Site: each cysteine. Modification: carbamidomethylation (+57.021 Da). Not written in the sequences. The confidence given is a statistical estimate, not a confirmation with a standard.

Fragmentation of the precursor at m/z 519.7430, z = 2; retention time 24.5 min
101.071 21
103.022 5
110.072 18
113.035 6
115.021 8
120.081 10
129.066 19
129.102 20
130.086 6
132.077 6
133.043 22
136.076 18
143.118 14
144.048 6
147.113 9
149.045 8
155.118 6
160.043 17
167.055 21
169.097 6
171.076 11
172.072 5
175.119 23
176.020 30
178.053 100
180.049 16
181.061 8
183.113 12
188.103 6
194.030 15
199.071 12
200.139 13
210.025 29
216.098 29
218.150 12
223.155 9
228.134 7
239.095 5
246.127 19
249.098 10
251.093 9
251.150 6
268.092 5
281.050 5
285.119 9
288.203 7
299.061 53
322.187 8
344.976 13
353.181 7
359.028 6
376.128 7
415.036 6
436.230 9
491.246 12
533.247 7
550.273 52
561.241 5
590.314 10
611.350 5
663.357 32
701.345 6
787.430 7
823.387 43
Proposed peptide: TNCINNFR
Probability: 99%
PTMs: only the fixed ones
Explained intensity: 28%
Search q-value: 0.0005
Precursor neutral mass: 1037.471 Da
Peak identities: y1 (175.12), y2 (322.19), y3 (436.23), y4 (550.27), y5 (663.36), y6 (823.39), b2 (216.10), b3 (376.13), y4-NH3 (533.25), b2-NH3 (199.07), a2 (188.10), Imm-F (120.08), Imm-C(cam) (133.04)

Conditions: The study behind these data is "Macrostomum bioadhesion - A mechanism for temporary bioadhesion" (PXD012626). Material from Macrostomum lignano was analysed. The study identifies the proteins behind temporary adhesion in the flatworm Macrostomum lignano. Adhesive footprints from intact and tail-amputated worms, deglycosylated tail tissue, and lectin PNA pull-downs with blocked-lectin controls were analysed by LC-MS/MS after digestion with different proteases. Experimental condition: strain: DV1; material: adhesive footprints. Protease used: trypsin. Peptides were fragmented with HCD and the spectra were recorded on Q Exactive.